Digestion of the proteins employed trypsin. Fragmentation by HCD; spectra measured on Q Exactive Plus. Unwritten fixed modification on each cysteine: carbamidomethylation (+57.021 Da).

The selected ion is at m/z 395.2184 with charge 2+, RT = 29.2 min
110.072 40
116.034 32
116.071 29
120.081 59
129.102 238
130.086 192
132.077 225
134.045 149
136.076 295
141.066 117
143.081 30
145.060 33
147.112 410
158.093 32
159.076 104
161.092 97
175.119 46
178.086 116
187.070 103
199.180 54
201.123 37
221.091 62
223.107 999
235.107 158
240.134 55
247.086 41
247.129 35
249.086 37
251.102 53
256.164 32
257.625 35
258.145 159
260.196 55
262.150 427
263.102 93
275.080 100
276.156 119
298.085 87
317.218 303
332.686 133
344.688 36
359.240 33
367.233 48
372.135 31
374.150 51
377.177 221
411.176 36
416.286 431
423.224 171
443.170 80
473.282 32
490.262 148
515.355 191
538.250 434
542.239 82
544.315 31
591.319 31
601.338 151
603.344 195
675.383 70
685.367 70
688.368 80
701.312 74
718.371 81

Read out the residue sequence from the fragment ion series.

At charge 2+, a precursor m/z of 395.2184 gives a neutral mass of 788.422 Da.

y ladder, read from the C-terminal end, beginning with water plus a proton (19.018):
y1 147.112: +128.094 = K
y2 260.196: +113.084 = L/I
y3 317.218: +57.022 = G
y4 416.286: +99.068 = V
y5 515.355: +99.069 = V
y6 675.383: +160.028 = C(+57.02)
Going from the last y ion to the whole peptide (MH+): 114.05 = N

b ladder from the N-terminus, baseline proton = 1.007:
b2 275.080: +274.073 = a gap (could be C(+57.02) + N, in either order)
b3 374.150: +99.070 = V

Spectrum assigned to NCVVGLK (calc. 788.421 Da). Note that the steps do not separate L from I.

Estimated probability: 0.99
Matched peaks:
147.112  y1
260.196  y2
317.218  y3
416.286  y4
515.355  y5
675.383  y6
275.080  b2
374.150  b3
129.102  y1-H2O
130.086  y1-NH3
247.086  a2
256.164  internal VVG